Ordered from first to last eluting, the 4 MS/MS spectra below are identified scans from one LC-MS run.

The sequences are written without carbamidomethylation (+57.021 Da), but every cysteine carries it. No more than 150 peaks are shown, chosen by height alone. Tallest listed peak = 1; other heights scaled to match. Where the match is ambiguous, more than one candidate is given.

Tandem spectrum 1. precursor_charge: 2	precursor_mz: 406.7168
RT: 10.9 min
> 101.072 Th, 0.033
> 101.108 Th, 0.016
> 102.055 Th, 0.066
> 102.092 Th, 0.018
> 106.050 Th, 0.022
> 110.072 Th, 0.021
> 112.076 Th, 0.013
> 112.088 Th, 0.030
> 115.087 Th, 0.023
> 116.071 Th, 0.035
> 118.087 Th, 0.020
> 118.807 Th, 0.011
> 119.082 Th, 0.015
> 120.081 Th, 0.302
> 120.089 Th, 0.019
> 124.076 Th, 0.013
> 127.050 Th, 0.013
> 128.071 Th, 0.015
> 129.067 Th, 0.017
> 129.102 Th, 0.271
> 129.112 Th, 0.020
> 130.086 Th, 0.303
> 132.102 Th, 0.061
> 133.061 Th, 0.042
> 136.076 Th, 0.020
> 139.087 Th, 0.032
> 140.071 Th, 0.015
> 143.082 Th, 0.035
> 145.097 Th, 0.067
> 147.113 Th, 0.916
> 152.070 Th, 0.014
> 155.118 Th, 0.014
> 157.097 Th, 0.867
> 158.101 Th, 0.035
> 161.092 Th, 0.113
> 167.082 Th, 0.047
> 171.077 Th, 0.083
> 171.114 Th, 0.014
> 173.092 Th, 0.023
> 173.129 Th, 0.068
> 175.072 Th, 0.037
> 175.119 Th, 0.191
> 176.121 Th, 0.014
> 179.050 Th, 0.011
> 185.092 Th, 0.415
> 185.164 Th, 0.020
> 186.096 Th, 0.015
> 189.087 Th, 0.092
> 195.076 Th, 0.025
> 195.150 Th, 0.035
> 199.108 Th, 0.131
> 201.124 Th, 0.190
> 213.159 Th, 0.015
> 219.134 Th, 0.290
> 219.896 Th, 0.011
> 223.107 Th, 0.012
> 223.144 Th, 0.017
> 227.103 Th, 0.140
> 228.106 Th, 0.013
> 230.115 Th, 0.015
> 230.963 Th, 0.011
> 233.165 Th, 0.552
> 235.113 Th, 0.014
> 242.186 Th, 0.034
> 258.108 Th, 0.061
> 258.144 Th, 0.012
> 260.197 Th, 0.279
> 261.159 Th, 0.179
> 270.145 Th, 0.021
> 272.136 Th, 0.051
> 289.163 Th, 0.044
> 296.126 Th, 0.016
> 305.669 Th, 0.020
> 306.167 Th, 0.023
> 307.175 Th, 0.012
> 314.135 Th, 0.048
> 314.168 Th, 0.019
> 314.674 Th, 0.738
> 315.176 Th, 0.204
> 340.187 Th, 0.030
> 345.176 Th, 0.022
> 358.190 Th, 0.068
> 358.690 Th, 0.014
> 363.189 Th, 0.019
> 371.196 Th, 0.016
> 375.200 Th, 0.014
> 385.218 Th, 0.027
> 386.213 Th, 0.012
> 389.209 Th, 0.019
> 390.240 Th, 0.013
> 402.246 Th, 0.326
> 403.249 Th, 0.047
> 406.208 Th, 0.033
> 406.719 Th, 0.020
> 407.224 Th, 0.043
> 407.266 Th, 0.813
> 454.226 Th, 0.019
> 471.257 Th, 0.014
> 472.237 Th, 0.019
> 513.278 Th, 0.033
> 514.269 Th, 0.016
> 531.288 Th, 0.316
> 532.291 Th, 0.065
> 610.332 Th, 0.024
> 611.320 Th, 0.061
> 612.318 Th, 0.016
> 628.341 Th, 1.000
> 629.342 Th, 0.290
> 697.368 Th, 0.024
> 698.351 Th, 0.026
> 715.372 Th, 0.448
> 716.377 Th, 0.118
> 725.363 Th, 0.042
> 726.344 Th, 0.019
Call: PSPEINR, probability 99%
Explained peaks: 628.341 y5, 157.097 a2, 314.674 y5 2+, 715.372 y6, 185.092 b2, 402.246 y3, 531.288 y4, 629.342 y5 iso1, 315.176 y5 2+ iso1, 175.119 y1, 227.103 int(PE), 199.108 int(PE-CO), 716.377 y6 iso1, 358.190 y6 2+, 102.055 imm. E, 532.291 y4 iso1, 611.320 y5-NH3, 272.136 y2-NH3, 314.135 int(SPE), 167.082 b2-H2O, 403.249 y3 iso1, 289.163 y2, 158.101 a2 iso1, 513.278 y4-H2O, 112.088 imm. R-NH3, 340.187 int(PEI), 385.218 y3-NH3, 698.351 y6-NH3, 697.368 y6-H2O, 610.332 y5-H2O, 305.669 y5-H2O 2+, 406.719 precursor 2+, 129.112 imm. R, 454.226 int(PEIN), 612.318 y5-NH3 iso1, 296.126 int(SPE-H2O), 186.096 b2 iso1, 358.690 y6 2+ iso1, 176.121 y1 iso1, 228.106 int(PE) iso1

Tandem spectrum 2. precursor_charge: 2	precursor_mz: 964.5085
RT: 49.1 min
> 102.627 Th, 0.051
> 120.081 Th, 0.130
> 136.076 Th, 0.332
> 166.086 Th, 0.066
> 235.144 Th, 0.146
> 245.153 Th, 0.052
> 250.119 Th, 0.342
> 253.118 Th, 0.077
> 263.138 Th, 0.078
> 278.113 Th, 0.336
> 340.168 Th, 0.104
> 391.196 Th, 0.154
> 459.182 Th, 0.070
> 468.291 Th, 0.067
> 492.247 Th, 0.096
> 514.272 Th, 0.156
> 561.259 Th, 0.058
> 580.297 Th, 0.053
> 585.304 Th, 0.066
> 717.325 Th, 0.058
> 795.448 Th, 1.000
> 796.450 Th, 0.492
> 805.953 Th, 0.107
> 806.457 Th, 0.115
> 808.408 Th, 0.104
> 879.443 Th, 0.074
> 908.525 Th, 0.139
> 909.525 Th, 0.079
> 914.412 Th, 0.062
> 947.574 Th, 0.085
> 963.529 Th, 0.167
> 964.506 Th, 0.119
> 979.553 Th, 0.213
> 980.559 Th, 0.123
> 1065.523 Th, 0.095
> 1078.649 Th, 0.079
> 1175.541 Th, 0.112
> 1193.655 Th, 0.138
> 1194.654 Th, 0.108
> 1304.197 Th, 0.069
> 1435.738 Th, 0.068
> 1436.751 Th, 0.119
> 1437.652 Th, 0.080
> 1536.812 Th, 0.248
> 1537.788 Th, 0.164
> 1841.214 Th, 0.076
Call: NYITNQDVAIPLAGPANR with an M+1 precursor, probability 99%
Explained peaks: 795.448 y8, 796.450 y8 iso1, 250.119 a2, 278.113 b2, 136.076 imm. Y, 1536.812 y15, 979.553 y10, 514.272 y5, 391.196 b3, 908.525 y9, 1193.655 y12, 980.559 y10 iso1, 1436.751 y14 iso1, 1194.654 y12 iso1, 492.247 b4, 909.525 y9 iso1, 1078.649 y11, 459.182 int(TNQD), 1435.738 y14, 585.304 y6, 717.325 b6-NH3

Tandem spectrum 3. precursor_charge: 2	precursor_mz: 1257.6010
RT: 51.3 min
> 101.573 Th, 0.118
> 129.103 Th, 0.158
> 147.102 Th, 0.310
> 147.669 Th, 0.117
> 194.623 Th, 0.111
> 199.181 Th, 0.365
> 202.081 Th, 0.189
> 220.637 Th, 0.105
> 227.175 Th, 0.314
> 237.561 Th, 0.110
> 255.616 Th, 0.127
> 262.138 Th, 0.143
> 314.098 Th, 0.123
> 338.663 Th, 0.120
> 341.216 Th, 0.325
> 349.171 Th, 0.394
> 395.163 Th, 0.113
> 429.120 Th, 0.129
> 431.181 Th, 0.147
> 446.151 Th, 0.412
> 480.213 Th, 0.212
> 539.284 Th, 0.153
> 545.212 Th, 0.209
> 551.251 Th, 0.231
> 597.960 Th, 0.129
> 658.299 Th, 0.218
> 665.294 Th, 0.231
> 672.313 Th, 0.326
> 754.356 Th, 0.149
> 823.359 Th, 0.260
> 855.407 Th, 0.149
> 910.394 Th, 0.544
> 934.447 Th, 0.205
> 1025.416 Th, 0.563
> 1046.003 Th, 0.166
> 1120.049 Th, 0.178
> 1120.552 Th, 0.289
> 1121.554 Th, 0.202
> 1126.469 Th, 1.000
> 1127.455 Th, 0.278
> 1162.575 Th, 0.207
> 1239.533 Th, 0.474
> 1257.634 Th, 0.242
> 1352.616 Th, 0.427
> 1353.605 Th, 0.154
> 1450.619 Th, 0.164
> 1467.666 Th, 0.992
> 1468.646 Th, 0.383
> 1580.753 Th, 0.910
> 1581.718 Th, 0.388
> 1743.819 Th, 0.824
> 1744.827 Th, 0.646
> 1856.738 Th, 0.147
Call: LINSEDVYIDLLTDSGTNAMSDK, probability 99%
Explained peaks: 1126.469 y11, 1467.666 y14, 1580.753 y15, 1743.819 y16, 1744.827 y16 iso1, 1025.416 y10, 910.394 y9, 1239.533 y12, 1352.616 y13, 446.151 int(NSED), 349.171 y3, 199.181 a2, 672.313 b6, 341.216 b3, 227.175 b2, 823.359 y8, 665.294 y6, 551.251 y5, 480.213 y4, 1162.575 b10, 934.447 b8, 202.081 int(NS), 1450.619 y14-NH3, 129.103 y1-H2O, 539.284 b5-H2O, 754.356 b7-NH3, 262.138 y2

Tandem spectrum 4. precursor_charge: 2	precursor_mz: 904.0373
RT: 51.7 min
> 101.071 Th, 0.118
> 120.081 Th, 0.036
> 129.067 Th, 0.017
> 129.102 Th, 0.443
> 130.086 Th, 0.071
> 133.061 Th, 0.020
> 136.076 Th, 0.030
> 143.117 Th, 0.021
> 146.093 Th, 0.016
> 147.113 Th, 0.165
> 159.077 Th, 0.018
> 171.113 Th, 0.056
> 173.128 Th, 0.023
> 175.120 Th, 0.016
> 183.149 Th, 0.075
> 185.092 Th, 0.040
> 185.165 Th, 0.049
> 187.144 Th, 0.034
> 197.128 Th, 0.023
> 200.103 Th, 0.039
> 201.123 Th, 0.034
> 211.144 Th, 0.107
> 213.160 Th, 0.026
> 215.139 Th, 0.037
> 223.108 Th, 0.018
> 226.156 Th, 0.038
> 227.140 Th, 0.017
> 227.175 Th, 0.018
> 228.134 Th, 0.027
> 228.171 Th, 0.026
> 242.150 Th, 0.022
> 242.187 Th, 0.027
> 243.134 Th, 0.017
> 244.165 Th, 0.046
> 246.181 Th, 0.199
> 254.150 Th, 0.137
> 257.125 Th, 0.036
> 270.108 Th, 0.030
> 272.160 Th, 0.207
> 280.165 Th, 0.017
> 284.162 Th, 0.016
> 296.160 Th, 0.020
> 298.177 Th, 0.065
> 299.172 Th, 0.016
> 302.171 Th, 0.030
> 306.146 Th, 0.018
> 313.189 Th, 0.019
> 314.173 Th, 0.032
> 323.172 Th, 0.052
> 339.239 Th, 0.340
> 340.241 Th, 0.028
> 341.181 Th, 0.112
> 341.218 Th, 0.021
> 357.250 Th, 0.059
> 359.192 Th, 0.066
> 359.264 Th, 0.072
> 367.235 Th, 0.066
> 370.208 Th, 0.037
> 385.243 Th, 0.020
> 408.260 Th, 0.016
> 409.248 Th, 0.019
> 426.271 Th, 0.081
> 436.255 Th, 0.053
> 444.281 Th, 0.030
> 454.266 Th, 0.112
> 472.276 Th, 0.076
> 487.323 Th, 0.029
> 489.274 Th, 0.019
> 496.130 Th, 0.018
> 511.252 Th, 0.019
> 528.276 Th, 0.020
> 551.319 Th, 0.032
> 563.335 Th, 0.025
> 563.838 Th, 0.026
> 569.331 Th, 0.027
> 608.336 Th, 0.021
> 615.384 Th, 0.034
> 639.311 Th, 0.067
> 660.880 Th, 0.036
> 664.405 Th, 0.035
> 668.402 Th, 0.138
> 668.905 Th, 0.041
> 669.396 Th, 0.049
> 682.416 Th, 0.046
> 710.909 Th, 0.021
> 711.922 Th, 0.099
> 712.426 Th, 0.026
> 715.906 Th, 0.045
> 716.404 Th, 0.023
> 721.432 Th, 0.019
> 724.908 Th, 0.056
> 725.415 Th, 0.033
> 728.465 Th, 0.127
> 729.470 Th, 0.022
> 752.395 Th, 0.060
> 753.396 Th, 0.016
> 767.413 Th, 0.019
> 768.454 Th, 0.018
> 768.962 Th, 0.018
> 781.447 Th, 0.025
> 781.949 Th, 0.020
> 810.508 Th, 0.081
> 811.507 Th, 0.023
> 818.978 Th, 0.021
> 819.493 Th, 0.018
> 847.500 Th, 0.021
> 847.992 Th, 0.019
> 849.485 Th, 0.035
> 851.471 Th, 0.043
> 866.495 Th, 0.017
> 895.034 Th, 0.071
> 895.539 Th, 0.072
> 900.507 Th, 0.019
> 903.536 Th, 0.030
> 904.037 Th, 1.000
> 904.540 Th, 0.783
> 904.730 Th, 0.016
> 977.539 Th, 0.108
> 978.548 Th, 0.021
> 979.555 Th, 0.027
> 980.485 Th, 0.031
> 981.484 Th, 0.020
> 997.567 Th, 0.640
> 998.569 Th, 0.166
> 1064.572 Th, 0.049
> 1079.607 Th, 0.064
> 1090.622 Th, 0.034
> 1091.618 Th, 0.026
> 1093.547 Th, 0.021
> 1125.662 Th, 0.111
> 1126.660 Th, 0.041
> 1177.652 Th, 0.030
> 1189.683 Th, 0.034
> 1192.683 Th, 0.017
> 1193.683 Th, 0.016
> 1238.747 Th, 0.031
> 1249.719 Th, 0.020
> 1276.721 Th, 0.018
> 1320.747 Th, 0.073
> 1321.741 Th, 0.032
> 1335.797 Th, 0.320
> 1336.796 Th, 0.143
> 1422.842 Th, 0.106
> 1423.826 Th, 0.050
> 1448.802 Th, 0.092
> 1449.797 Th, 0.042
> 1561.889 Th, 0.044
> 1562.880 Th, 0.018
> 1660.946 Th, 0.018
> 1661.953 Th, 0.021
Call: LGTLSPLKPGDLGAQIVK, probability 99%
Explained peaks: 904.037 precursor 2+, 904.540 precursor 2+ iso1, 997.567 y10, 129.102 y1-H2O, 339.239 int(PLK), 1335.797 y13, 272.160 b3, 246.181 y2, 998.569 y10 iso1, 147.113 y1, 1336.796 y13 iso1, 668.402 y13 2+, 254.150 b3-H2O, 728.465 y7, 101.071 imm. Q, 454.266 b5-H2O, 1125.662 y11, 211.144 int(PL), 1422.842 y14, 711.922 y14 2+, 1448.802 b15, 810.508 b8, 426.271 int(SPLK), 472.276 b5, 183.149 int(PL-CO), 1320.747 b14, 359.264 y3, 895.539 precursor-H2O 2+ iso1, 130.086 y1-NH3, 895.034 precursor-H2O 2+, 359.192 int(GTLS), 367.235 b4-H2O, 298.177 int(LSP), 1079.607 b11, 357.250 a4, 171.113 b2, 724.908 b15 2+, 185.165 int(IV-CO), 682.416 b7, 244.165 a3, 715.906 b15-H2O 2+, 1561.889 b16, 1449.797 b15 iso1, 1126.660 y11 iso1, 668.905 y13 2+ iso1, 185.092 int(SP), 200.103 int(AQ), 226.156 int(KP), 215.139 int(TL), 370.208 int(LGAQ), 257.125 int(GAQ), 660.880 b14 2+, 664.405 b7-H2O, 615.384 y6, 187.144 int(TL-CO), 201.123 int(LS), 725.415 b15 2+ iso1, 551.319 b6-H2O, 1321.741 b14 iso1, 1238.747 y12, 444.281 a5, 270.108 int(PGD), 302.171 int(TLS), 487.323 y4, 340.241 int(PLK) iso1, 242.187 int(LK), 569.331 b6, 979.555 y10-H2O, 213.160 int(IV), 228.171 y2-H2O, 712.426 y14 2+ iso1, 563.838 y11 2+ iso1, 781.447 b16 2+, 563.335 y11 2+, 197.128 int(TL-H2O), 811.507 b8 iso1, 173.128 int(LS-CO), 716.404 b15-H2O 2+ iso1, 729.470 y7 iso1, 242.150 int(QI), 143.117 a2, 608.336 int(PLKPGD), 1661.953 b17 iso1, 847.500 y17 2+, 341.218 int(QIV), 818.978 y16 2+, 385.243 b4, 781.949 b16 2+ iso1, 1249.719 b13, 900.507 y9, 511.252 int(PGDLGA), 313.189 int(AQI), 1562.880 b16 iso1, 1660.946 b17, 159.077 int(GT), 768.454 y15 2+, 768.962 y15 2+ iso1, 1192.683 b12, 280.165 int(LSP-H2O), 129.067 int(GA), 1193.683 b12 iso1, 284.162 int(TLS-H2O)

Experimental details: Protease: trypsin. Which instrument and fragmentation? Q Exactive HF and HCD.